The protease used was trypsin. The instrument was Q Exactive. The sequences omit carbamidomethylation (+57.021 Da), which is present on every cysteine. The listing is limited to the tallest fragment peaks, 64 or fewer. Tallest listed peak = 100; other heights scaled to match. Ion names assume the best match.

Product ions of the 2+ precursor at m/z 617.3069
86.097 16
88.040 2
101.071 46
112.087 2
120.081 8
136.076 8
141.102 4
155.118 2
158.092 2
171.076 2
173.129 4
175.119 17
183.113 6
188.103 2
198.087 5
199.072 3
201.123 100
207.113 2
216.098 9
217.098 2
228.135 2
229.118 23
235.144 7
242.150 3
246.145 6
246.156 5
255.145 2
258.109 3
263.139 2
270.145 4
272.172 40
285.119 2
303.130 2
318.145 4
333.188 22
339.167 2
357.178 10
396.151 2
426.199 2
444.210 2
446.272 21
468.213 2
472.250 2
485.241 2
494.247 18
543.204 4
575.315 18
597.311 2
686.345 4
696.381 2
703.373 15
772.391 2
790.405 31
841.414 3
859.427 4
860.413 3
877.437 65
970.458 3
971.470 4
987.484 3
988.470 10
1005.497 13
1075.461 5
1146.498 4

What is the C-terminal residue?
R (arginine).

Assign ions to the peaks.
86.097 (imm L/I); 88.040 (a(1)); 101.071 (imm Q); 112.087 (imm R-NH3); 158.092 (y(1)-NH3); 175.119 (y(1)); 188.103 (internal QS-CO); 198.087 (internal QS-H2O); 201.123 (a(2)); 216.098 (internal QS); 229.118 (b(2)); 242.150 (internal LQ); 246.156 (y(2)); 258.109 (internal QE); 285.119 (internal QSS-H2O); 303.130 (internal QSS); 333.188 (y(3)); 339.167 (b(3)-H2O); 357.178 (b(3)); 426.199 (b(4)-H2O); 444.210 (b(4)); 446.272 (y(4)); 494.247 (y(9)-H2O^2); 575.315 (y(5)); 686.345 (y(6)-NH3); 703.373 (y(6)); 772.391 (y(7)-H2O); 790.405 (y(7)); 859.427 (y(8)-H2O); 860.413 (y(8)-NH3); 877.437 (y(8)); 987.484 (y(9)-H2O); 1005.497 (y(9))

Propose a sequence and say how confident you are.
DLQSSQELSAR - secure

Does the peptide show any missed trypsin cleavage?
None were missed.